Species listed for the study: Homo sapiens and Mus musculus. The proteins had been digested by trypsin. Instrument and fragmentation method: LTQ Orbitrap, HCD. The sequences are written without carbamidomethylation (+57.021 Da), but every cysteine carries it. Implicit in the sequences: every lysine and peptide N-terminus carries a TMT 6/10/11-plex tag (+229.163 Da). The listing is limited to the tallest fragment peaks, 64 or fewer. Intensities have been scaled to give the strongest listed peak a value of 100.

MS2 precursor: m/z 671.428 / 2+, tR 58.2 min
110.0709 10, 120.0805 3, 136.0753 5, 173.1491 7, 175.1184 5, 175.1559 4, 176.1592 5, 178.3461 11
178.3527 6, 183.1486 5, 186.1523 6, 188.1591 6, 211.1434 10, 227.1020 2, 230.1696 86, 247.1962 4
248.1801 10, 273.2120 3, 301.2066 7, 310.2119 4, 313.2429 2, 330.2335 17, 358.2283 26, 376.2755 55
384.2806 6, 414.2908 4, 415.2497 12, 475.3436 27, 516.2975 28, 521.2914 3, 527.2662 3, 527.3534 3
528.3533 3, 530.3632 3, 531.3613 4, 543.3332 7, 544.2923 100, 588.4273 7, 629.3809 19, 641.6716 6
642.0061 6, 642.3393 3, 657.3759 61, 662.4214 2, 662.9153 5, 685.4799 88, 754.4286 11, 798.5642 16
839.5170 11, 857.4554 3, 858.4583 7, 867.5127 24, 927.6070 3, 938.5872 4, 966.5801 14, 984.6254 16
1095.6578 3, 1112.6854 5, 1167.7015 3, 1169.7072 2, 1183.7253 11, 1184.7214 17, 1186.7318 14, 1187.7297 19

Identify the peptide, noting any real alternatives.
QGELPLVK
Reliability: very high

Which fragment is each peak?
183.1486 internal-LP-CO, 211.1434 internal-LP, 230.1696 intact tag, 310.2119 internal-PLV, 330.2335 a1, 358.2283 b1, 376.2755 y1, 415.2497 b2, 475.3436 y2, 516.2975 a3, 527.2662 b3-NH3, 544.2923 b3, 588.4273 y3, 629.3809 a4, 657.3759 b4, 662.4214 parent-H2O(2+), 662.9153 parent-NH3(2+), 685.4799 y4, 754.4286 b5, 798.5642 y5, 839.5170 a6, 867.5127 b6, 927.6070 y6, 938.5872 a7, 966.5801 b7, 984.6254 y7